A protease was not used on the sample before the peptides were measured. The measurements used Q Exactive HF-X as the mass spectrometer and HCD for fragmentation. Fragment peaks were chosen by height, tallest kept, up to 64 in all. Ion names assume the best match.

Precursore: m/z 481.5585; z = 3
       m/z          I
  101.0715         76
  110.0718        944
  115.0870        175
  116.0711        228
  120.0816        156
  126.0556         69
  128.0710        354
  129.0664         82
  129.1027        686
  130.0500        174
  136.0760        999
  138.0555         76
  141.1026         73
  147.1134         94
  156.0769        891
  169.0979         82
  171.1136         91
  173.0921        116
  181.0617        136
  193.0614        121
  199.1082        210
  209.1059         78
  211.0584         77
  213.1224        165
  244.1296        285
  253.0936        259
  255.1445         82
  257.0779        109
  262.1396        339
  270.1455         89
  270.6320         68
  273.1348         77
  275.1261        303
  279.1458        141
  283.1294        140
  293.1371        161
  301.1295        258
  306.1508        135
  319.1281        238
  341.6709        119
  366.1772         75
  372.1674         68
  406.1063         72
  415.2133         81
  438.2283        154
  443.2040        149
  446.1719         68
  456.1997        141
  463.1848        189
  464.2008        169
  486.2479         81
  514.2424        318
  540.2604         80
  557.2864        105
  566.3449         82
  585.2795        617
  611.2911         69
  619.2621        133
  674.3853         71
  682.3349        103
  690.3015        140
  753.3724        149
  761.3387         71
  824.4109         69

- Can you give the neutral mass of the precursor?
  The m/z less the proton mass (1.00728), all multiplied by 3, is 1441.654 Da.

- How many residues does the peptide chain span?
  Number of residues: 13.

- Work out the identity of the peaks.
  110.0718 [imm H] | 115.0870 [a2] | 136.0760 [imm Y] | 141.1026 [AP-CO internal] | 156.0769 [y1] | 169.0979 [AP internal] | 209.1059 [HA internal] | 273.1348 [YH-CO internal] | 275.1261 [y2-H2O] | 293.1371 [y2] | 301.1295 [YH internal] | 306.1508 [b3] | 341.6709 [b7++] | 372.1674 [AYH internal] | 415.2133 [a4] | 443.2040 [b4] | 456.1997 [y3] | 486.2479 [a5] | 514.2424 [b5] | 557.2864 [a6] | 585.2795 [b6] | 619.2621 [y4] | 682.3349 [b7] | 690.3015 [y5] | 753.3724 [b8] | 761.3387 [y6] | 824.4109 [b9]

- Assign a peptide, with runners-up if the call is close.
  AAYHAAPAAYYHH, 0.99

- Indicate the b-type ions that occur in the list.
  b3, b4, b5, b6, b7, b8 and b9.

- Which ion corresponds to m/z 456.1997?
  The signal at m/z 456.1997 is annotated y3: the last 3 residues (YHH), charge 1+.

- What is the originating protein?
  Cuticle protein (HERILL_LOCUS15276, A0A7R8V5Q2), residues 234 to 246.

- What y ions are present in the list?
  y1, y2, y3, y4, y5 and y6.